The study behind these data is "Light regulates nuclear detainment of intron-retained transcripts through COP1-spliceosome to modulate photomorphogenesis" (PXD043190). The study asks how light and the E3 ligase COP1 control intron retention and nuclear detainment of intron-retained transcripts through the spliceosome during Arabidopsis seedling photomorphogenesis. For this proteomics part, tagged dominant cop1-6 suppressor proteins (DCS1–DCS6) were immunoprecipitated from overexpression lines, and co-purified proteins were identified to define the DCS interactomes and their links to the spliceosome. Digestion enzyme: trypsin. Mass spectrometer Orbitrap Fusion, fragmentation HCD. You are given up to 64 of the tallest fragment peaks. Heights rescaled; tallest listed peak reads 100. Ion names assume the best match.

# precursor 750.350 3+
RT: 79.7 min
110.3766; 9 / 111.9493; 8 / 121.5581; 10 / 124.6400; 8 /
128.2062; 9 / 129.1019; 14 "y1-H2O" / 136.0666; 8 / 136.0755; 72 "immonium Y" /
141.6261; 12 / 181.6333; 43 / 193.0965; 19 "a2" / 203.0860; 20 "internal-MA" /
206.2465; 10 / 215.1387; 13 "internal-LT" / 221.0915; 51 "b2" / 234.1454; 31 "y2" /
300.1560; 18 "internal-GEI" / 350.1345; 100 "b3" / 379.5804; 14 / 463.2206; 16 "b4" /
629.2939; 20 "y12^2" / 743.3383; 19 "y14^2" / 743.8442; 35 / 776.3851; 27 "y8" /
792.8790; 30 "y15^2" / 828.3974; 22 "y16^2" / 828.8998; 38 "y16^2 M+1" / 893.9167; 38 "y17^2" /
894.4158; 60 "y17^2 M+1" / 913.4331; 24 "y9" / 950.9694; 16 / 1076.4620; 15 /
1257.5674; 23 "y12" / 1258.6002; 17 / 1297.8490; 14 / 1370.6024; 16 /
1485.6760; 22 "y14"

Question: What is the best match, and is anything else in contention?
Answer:
1. YGEIMAVDLTDQHGDEGALSK	confident

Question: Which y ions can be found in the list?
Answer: y2, y8, y9, y12, y14, y15, y16 and y17.

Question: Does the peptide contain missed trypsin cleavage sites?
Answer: Missed cleavages: none.